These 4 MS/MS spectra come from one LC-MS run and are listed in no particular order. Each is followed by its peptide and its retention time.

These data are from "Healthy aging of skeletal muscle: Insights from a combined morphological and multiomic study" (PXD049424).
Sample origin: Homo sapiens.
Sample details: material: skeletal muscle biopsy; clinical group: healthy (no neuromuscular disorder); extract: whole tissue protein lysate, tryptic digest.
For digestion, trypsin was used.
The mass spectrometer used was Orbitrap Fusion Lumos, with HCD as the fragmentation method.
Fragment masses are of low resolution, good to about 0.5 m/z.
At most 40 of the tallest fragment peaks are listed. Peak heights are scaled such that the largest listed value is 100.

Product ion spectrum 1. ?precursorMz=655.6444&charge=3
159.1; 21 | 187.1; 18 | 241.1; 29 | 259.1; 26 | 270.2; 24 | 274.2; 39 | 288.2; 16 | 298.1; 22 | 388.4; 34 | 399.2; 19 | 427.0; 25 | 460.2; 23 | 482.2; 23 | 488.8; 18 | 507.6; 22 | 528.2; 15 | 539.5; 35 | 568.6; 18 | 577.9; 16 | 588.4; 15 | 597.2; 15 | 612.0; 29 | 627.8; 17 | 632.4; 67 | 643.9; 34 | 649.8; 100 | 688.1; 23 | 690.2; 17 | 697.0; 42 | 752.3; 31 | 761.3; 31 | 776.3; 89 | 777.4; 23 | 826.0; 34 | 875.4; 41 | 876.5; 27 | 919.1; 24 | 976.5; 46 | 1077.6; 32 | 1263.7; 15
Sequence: QGEEEEWTTVSTKGEVR
Match confidence: 0.99
Competing matches: nothing close
Peak assignments: 274.2: y2, 460.2: y4, 588.4: y5, 776.3: y7, 875.4: y8, 976.5: y9, 488.8: y9++, 1077.6: y10, 539.5: y10++, 1263.7: y11, 632.4: y11++, 697.0: y12++, 761.3: y13++, 826.0: y14++, 919.1: y16++, 752.3: y13-H2O++, 298.1: b3-NH3, 649.8: parent-H2O+++, 159.1: imm W, 777.4: y7 13C, 876.5: y8 13C
tR = 28.6 min

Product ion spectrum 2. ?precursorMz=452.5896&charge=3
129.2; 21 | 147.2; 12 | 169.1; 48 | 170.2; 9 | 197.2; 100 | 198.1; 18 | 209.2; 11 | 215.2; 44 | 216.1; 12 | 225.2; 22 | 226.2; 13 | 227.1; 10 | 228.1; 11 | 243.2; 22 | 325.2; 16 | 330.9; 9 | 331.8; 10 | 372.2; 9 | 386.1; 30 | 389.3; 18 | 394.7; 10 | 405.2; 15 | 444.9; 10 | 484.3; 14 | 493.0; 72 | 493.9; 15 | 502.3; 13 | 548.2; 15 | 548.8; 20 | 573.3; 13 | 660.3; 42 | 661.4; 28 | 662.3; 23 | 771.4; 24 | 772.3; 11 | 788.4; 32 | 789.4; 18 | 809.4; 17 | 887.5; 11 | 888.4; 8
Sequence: ELEPVQSAINKK
Match confidence: 0.99
Competing matches: nothing close
Peak assignments: 147.2: y1, 389.3: y3, 502.3: y4, 573.3: y5, 660.3: y6, 330.9: y6++, 788.4: y7, 394.7: y7++, 887.5: y8, 493.0: y9++, 243.2: b2, 225.2: b2-H2O, 215.2: a2, 372.2: b3 or y3-NH3, 789.4: y7 13C, 888.4: y8 13C
tR = 19.8 min

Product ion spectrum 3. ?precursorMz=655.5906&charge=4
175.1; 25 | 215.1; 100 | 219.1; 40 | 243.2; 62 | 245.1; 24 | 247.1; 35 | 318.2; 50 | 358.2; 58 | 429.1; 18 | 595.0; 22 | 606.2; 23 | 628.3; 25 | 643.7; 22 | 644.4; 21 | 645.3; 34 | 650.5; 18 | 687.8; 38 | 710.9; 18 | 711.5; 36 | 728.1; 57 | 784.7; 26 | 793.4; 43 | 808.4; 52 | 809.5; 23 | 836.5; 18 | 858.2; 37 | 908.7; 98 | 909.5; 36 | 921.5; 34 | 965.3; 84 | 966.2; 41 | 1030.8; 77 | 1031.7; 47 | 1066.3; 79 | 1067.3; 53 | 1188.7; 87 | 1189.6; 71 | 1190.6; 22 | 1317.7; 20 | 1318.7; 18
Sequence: IEDMAMLTFLHEPAVLYNLKDR
Match confidence: 0.99
Competing matches: nothing close
Peak assignments: 175.1: y1, 645.3: y5, 808.4: y6, 921.5: y7, 1188.7: y10, 595.0: y10++, 1317.7: y11, 728.1: y12++, 784.7: y13++, 858.2: y14++, 908.7: y15++, 606.2: y15+++, 965.3: y16++, 643.7: y16+++, 1030.8: y17++, 687.8: y17+++, 1066.3: y18++, 793.4: y20+++, 836.5: y21+++, 243.2: b2, 358.2: b3, 245.1: b4++, 628.3: y5-NH3, 650.5: y11-H2O++, 215.1: a2, 809.5: y6 13C, 1189.6: y10 13C, 1318.7: y11 13C
tR = 80.3 min

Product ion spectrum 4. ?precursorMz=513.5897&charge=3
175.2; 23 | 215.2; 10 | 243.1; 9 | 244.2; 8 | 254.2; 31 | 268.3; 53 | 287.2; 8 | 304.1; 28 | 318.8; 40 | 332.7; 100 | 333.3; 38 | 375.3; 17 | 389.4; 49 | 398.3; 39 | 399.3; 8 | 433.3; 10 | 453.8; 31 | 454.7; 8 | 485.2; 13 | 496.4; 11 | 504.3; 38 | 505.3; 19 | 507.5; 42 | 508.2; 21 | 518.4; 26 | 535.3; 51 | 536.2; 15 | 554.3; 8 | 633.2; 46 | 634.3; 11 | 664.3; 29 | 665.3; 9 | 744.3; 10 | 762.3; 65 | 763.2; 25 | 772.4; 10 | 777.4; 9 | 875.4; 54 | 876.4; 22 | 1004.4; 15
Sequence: RIQHELEEAEER
Match confidence: 0.99
Competing matches: nothing close
Peak assignments: 175.2: y1, 304.1: y2, 433.3: y3, 504.3: y4, 633.2: y5, 762.3: y6, 875.4: y7, 1004.4: y8, 398.3: b3, 535.3: b4, 268.3: b4++, 664.3: b5, 332.7: b5++, 777.4: b6, 389.4: b6++, 453.8: b7++, 518.4: b8++, 287.2: y2-NH3, 744.3: y6-H2O, 507.5: parent-H2O+++, 399.3: b3 13C, 536.2: b4 13C, 634.3: y5 13C, 665.3: b5 13C, 763.2: y6 13C, 876.4: y7 13C
tR = 8.6 min